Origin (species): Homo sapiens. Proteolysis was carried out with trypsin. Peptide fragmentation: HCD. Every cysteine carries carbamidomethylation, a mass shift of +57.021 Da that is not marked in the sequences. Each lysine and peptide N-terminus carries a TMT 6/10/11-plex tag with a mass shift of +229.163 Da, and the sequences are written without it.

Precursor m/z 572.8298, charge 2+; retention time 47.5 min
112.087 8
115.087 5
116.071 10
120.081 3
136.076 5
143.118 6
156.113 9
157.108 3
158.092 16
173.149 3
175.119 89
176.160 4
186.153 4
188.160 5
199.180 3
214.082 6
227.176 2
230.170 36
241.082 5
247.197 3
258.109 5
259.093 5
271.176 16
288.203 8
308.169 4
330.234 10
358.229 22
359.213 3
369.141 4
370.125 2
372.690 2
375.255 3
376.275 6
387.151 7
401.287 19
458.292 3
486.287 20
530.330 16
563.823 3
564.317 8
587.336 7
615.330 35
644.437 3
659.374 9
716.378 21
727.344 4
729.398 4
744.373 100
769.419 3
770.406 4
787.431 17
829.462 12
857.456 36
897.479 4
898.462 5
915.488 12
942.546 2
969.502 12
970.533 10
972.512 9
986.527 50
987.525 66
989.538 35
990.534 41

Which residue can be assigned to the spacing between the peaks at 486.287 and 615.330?
Observed difference: 129.043. Matching residue: glutamate (E). Residue mass: 129.043.

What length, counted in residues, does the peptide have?
Length: 7 residues.

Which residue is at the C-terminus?
R (arginine).

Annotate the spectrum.
175.119 = y1, 288.203 = y2, 401.287 = y3, 530.330 = y4, 659.374 = y5, 787.431 = y6, 358.229 = b1, 486.287 = b2, 615.330 = b3, 744.373 = b4, 857.456 = b5, 970.533 = b6, 157.108 = y1-18, 158.092 = y1-17, 271.176 = y2-17, 769.419 = y6-18, 770.406 = y6-17, 727.344 = b4-17, 330.234 = a1, 458.292 = a2, 587.336 = a3, 716.378 = a4, 829.462 = a5, 942.546 = a6, 563.823 = prec-18^2+, 564.317 = prec-17^2+, 199.180 = internal-IL-28, 227.176 = internal-IL, 241.082 = internal-EE-18, 258.109 = internal-QE, 259.093 = internal-EE, 369.141 = internal-QEE-18, 387.151 = internal-QEE, 112.087 = R-17 immonium, 230.170 = intact tag

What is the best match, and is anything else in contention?
QQEEILR, confident, 99%

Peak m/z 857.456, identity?
The signal at m/z 857.456 corresponds to b5, namely the first 5 residues (QQEEI), charge 1+.

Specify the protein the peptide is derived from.
GRB10-interacting GYF protein 2 (GIGYF2, Q6Y7W6), residues 764 to 770; number of other genes with the same peptide: 1.

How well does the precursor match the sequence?
The calculated m/z comes out at 572.8298, for an error of 0.0 ppm.

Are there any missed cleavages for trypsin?
There are none.